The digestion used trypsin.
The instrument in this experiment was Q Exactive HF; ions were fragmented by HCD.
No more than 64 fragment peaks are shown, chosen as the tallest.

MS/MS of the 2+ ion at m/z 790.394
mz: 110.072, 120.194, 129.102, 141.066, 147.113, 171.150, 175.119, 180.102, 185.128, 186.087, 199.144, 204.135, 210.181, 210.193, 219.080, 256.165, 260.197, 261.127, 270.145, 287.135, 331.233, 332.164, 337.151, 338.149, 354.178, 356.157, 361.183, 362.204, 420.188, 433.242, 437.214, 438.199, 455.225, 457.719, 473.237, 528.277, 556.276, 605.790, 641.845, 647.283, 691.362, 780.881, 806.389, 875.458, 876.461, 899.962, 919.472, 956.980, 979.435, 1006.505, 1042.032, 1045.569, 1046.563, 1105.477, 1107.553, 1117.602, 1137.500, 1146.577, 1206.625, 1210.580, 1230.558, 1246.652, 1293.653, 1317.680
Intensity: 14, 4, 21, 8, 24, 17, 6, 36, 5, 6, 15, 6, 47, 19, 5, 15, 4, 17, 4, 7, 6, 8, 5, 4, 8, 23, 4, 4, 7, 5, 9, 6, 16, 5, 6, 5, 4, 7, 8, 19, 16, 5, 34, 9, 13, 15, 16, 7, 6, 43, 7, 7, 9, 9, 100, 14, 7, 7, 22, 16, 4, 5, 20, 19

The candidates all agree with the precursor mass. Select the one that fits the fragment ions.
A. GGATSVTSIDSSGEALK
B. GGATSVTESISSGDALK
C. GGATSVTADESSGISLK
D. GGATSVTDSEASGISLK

The answer is A, GGATSVTSIDSSGEALK.

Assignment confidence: very high
Interpreted peaks:
129.102 → y1-H2O
147.113 → y1
185.128 → int. AL
186.087 → b3
260.197 → y2
287.135 → b4
331.233 → y3
356.157 → b5-H2O
455.225 → b6-H2O
473.237 → b6
556.276 → b7-H2O
691.362 → y7
806.389 → y8
919.472 → y9
1006.505 → y10
1107.553 → y11
1206.625 → y12
1293.653 → y13
Likely co-fragmented peptide: LM[+15.9949]AEAGLSAGQVAGTGK, 2+, precursor 788.90. Ions: y2 204.135, b2 261.127, b3 332.164, y4 362.204, y5 433.242, y10 875.458, y12 1045.569